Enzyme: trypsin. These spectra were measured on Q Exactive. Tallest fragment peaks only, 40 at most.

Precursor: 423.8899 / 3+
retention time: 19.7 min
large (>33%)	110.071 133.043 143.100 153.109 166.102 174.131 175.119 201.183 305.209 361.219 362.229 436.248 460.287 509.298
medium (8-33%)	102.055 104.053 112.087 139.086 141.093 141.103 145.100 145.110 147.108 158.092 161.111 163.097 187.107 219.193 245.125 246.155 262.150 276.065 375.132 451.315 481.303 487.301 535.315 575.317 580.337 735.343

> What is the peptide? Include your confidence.
1. [iTRAQ8plex]-MVC[Carbamidomethyl]DVVSR - 0.99

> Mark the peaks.
b1+ 436.25, y1+ 175.12, imm(C(cam)) 133.04, cleaved tag 305.21, y3+ 361.22, y4+ 460.29, y5+ 575.32, y1-NH3+ 158.09, y6+ 735.34, y2+ 262.15, b2+ 535.32, y2-NH3+ 245.13, imm(M) 104.05, imm(R-NH3) 112.09, internal-VC[Carbamidomethyl]D 375.13

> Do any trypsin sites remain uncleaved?
No site was missed.

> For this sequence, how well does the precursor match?
Since the calculated m/z is 423.8914, the error works out to -3.5 ppm.

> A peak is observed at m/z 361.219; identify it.
m/z 361.219 corresponds to y3+, i.e. the last 3 residues (VSR), charge 1+.

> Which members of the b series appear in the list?
b1 and b2.